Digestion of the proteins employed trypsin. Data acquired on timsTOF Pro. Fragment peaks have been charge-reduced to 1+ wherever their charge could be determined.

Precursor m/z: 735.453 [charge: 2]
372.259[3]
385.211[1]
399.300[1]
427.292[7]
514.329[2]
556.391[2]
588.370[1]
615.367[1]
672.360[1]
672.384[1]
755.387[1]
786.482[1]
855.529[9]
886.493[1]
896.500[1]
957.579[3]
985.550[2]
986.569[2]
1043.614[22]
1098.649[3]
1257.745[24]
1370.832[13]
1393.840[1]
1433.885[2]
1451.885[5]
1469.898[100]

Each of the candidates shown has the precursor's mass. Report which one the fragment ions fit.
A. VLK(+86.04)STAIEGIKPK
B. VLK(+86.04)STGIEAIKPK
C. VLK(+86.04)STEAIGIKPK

Option B: VLK(+86.04)STGIEAIKPK. Matched fragment ions of the b and y series: 10 for A, 12 for B and 10 for C.

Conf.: very likely
Fragment assignments: y3 at 372.259; a3 at 399.300; b3 at 427.292; b4 at 514.329; y5 at 556.391; b5 at 615.367; b6 at 672.384; y8 at 855.529; b8-H2O at 896.500; b9 at 985.550; y10 at 1043.614; b10 at 1098.649; y11 at 1257.745; y12 at 1370.832; precursor at 1469.898